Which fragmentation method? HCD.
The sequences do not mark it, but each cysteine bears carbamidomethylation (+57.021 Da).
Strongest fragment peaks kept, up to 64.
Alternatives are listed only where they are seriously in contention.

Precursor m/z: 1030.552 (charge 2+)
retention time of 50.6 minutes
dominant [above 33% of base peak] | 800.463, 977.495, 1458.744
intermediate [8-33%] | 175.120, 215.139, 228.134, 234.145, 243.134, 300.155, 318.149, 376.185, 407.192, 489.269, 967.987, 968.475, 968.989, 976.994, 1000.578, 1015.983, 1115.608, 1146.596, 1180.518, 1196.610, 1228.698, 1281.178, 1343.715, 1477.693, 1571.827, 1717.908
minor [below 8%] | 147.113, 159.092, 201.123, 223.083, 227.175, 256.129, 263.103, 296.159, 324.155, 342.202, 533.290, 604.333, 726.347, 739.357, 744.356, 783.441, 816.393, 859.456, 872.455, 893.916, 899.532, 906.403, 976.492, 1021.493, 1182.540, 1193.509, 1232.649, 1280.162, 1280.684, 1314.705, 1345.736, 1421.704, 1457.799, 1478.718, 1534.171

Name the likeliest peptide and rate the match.
* FDILLDDLDTVPVSTLQR [99%]

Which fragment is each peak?
175.120 y1, 201.123 internal-TV, 215.139 internal-TL, 227.175 internal-IL, 263.103 b2, 342.202 internal-DIL, 376.185 b3, 489.269 b4, 604.333 y5, 783.441 y7-NH3, 800.463 y7, 899.532 y8, 1000.578 y9, 1115.608 y10, 1228.698 y11, 1343.715 y12, 1458.744 y13, 1571.827 y14

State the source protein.
M-phase phosphoprotein 9 (MPHOSPH9, Q99550), residues 1011 to 1028.